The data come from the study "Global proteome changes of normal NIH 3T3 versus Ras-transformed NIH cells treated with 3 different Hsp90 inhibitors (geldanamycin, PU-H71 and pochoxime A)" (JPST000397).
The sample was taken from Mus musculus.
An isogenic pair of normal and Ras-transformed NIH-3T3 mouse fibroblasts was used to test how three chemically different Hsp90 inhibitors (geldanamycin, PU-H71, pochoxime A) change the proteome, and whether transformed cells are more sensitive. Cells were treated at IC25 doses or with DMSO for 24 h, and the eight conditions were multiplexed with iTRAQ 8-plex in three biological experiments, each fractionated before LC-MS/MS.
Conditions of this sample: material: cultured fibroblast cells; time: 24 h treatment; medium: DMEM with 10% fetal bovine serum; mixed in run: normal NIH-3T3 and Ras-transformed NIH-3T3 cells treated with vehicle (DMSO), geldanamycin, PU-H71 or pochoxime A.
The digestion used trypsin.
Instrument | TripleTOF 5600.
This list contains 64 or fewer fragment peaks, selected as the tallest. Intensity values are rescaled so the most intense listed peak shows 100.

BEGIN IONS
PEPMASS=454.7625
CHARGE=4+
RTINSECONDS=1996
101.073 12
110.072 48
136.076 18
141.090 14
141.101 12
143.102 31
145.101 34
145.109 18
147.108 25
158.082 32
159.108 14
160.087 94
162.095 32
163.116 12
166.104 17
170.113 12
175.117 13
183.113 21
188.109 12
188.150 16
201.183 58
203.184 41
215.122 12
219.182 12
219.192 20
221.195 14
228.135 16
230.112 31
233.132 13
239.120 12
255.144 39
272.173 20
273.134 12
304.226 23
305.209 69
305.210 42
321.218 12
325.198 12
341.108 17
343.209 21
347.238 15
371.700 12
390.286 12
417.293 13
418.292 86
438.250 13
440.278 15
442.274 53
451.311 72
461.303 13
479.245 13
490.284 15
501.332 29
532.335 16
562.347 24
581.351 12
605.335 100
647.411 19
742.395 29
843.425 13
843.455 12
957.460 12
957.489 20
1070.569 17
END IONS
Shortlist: {"(+304.21)-LTQVLNTHYVAPR": 0.99}
Mods: an iTRAQ 8-plex tag on the N-terminus
Chemical formula: C75[13C]7H134N23[15N]O22
Calculated mass: 1815.0310 Da
Precursor error: -5.5 ppm
Share of listed intensity explained: 37%
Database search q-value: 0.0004
Neutral mass: 1815.021 Da
Matched peaks:
- 110.072: H immonium
- 136.076: Y immonium
- 175.117: y1
- 255.144: y2-NH3
- 272.173: y2
- 305.210: whole tag
- 325.198: y3-H2O
- 343.209: y3
- 371.700: y6++
- 418.292: b1
- 442.274: y4
- 479.245: y8++
- 501.332: b2-H2O
- 605.335: y5
- 647.411: b3
- 742.395: y6
- 843.455: y7
- 957.489: y8
- 1070.569: y9